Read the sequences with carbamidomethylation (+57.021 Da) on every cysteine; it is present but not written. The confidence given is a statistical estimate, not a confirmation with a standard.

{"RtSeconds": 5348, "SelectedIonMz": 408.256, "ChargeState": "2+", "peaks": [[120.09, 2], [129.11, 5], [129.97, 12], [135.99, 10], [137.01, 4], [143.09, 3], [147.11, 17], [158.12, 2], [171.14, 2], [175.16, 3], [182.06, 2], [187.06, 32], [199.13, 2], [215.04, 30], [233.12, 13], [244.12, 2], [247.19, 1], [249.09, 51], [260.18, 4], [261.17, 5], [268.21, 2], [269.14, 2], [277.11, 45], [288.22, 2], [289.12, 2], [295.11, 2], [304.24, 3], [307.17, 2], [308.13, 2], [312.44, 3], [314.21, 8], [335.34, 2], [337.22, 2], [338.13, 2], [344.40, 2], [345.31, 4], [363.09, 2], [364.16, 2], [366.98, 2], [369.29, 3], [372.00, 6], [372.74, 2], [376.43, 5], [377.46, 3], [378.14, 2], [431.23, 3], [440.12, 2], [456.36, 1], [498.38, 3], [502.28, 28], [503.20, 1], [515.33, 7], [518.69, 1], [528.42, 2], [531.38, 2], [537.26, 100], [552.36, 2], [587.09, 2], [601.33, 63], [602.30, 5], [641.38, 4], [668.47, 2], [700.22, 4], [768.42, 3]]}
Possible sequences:
* TLVAE[+14.0157]LR (90%)
Monoisotopic mass: 814.4913 Da
Intensity explained: 33%
Bond coverage: 5 of 6
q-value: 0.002
Precursor neutral mass: 814.497 Da
Fragment ions: y1 (175.16); a2 (187.06); b2 (215.04); y2 (288.22); b3 (314.21); y3 (431.23); y4 (502.28); y4 M+1 (503.20); b5 (528.42); y5 (601.33); y5 M+1 (602.30); b6 (641.38)

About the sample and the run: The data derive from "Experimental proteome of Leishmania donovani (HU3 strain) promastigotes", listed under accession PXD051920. Biological source: Leishmania donovani. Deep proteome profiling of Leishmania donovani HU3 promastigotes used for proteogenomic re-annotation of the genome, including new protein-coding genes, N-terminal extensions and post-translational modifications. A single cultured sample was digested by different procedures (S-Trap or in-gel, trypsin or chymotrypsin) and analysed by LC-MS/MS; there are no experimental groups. Mid-log promastigotes lysed in SDS/urea buffer; S-Trap trypsin digestion or short-run SDS-PAGE in-gel digestion with trypsin or chymotrypsin; C18 desalting; nanoLC (180 min gradient, C18) on LTQ-Orbitrap Velos Pro, top-20 DDA with dynamic exclusion. The protease used was trypsin. Measured on LTQ Orbitrap Velos. The fragment scans are low resolution (about ±0.5 m/z).